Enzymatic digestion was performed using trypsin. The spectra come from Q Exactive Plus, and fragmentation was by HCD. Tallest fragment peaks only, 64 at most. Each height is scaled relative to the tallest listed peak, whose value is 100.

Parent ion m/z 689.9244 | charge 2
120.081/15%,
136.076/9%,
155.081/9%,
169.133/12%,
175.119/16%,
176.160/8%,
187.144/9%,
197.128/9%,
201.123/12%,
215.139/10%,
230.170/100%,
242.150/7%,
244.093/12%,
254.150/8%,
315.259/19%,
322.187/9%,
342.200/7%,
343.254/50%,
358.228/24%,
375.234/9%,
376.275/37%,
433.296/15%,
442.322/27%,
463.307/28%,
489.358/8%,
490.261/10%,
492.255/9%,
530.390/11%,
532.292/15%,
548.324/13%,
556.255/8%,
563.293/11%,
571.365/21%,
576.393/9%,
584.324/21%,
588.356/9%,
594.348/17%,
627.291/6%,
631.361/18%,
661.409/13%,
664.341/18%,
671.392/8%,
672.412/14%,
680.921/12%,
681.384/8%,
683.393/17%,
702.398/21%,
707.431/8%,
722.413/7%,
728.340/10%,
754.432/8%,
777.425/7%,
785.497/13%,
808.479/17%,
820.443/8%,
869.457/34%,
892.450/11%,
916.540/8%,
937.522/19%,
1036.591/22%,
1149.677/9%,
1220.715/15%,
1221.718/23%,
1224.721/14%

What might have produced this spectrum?
[+229.1629]-LVETLMSK[+229.1629]
Match confidence: near certain

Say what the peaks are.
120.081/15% ?,
136.076/9% ?,
155.081/9% ?,
169.133/12% ?,
175.119/16% ?,
176.160/8% ?,
187.144/9% ?,
197.128/9% ?,
201.123/12% ?,
215.139/10% ?,
230.170/100% cleaved tag,
242.150/7% ?,
244.093/12% ?,
254.150/8% ?,
315.259/19% a1,
322.187/9% ?,
342.200/7% ?,
343.254/50% b1,
358.228/24% ?,
375.234/9% ?,
376.275/37% y1,
433.296/15% ?,
442.322/27% b2,
463.307/28% y2,
489.358/8% ?,
490.261/10% ?,
492.255/9% ?,
530.390/11% ?,
532.292/15% ?,
548.324/13% ?,
556.255/8% ?,
563.293/11% ?,
571.365/21% b3,
576.393/9% ?,
584.324/21% ?,
588.356/9% ?,
594.348/17% y3,
627.291/6% ?,
631.361/18% ?,
661.409/13% ?,
664.341/18% ?,
671.392/8% ?,
672.412/14% b4,
680.921/12% prec-H2O++,
681.384/8% ?,
683.393/17% ?,
702.398/21% ?,
707.431/8% y4,
722.413/7% ?,
728.340/10% ?,
754.432/8% ?,
777.425/7% ?,
785.497/13% b5,
808.479/17% y5,
820.443/8% ?,
869.457/34% ?,
892.450/11% ?,
916.540/8% b6,
937.522/19% y6,
1036.591/22% y7,
1149.677/9% ?,
1220.715/15% ?,
1221.718/23% ?,
1224.721/14% ?